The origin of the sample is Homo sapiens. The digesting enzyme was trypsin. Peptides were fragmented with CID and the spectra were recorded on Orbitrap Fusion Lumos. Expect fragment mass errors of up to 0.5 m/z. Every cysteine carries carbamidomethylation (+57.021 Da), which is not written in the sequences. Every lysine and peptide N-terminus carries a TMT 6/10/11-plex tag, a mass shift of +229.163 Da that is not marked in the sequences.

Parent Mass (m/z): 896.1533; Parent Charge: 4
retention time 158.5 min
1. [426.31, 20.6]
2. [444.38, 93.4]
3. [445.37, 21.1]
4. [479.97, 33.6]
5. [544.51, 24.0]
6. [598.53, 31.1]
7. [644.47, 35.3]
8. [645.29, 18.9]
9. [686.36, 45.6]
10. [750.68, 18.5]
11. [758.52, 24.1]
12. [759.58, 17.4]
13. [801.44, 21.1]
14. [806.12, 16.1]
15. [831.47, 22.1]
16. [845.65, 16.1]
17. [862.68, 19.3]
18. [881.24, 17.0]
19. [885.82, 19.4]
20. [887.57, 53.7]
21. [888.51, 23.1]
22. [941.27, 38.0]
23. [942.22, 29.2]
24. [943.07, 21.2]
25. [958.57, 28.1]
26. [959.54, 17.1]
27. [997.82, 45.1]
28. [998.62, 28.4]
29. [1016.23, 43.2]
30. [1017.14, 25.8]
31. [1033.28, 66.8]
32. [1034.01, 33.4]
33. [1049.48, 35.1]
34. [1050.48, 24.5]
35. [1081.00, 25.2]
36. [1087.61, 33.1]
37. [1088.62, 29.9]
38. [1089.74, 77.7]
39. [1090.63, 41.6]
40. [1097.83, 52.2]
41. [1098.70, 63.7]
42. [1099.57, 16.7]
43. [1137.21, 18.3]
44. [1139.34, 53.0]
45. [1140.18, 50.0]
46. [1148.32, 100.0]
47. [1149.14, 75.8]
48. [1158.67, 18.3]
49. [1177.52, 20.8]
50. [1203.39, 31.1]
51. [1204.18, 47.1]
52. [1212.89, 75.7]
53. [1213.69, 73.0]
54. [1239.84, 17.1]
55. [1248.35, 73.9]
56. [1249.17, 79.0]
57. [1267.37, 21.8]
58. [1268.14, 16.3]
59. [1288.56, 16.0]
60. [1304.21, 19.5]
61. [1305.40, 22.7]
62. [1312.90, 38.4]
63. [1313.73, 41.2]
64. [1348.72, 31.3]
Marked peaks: nothing assigned
Suggested sequence: unknown